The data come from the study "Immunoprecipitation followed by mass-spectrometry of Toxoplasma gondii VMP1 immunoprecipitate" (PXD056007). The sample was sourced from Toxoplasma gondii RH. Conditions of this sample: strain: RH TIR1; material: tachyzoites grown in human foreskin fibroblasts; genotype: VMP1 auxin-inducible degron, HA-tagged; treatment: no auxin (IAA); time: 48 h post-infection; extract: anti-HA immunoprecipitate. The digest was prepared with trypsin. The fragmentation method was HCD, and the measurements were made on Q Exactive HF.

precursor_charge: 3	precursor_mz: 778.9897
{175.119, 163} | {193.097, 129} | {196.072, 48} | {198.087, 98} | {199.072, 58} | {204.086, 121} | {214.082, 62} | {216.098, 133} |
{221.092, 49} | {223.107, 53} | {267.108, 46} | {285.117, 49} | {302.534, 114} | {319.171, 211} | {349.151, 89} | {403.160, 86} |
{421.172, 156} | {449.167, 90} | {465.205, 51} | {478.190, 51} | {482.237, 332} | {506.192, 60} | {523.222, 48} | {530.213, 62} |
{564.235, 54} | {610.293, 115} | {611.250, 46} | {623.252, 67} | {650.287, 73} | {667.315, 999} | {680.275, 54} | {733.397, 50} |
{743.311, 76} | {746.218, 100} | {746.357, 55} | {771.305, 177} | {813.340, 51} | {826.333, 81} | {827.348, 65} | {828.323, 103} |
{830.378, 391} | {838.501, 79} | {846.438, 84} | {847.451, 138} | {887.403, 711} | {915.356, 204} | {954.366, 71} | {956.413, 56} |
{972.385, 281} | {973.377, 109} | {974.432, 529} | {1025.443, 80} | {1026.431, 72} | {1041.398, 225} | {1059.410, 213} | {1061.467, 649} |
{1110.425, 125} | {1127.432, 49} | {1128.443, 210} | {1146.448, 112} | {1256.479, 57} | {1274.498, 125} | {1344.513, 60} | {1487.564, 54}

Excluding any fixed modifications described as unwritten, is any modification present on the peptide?
Yes. Modification(s): cyclisation to pyroglutamate on the N-terminus.

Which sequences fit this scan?
1. (pyro)-QSSYGQHGSGSSQSSGYGQYGSR | very strong, 99%

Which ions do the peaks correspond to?
667.315 -> y6, 887.403 -> y8, 1061.467 -> y10, 974.432 -> y9, 830.378 -> y7, 482.237 -> y4, 972.385 -> b10, 1041.398 -> b11-H2O, 1059.410 -> b11, 319.171 -> y3, 1128.443 -> b12-H2O, 915.356 -> b9, 771.305 -> b7, 175.119 -> y1, 421.172 -> a4, 216.098 -> internal SQ, 193.097 -> internal YG-CO, 1274.498 -> b13, 610.293 -> y5, 1146.448 -> b12, 828.323 -> b8, 198.087 -> internal SQ-H2O, 449.167 -> b4, 349.151 -> internal YGQ, 1025.443 -> y20(2+), 743.311 -> a7, 650.287 -> y6-NH3, 954.366 -> b10-H2O, 530.213 -> b11(2+), 1344.513 -> b14-NH3, 506.192 -> b5, 199.072 -> b2, 1256.479 -> b13-H2O, 956.413 -> y9-H2O, 1487.564 -> b16-H2O, 465.205 -> y4-NH3, 478.190 -> b10-NH3(2+), 813.340 -> y7-NH3, 221.092 -> internal YG

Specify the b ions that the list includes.
b2, b4, b5, b7, b8, b9, b10, b11, b12 and b13.

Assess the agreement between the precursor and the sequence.
A theoretical m/z of 778.9917 puts the error at -2.6 ppm.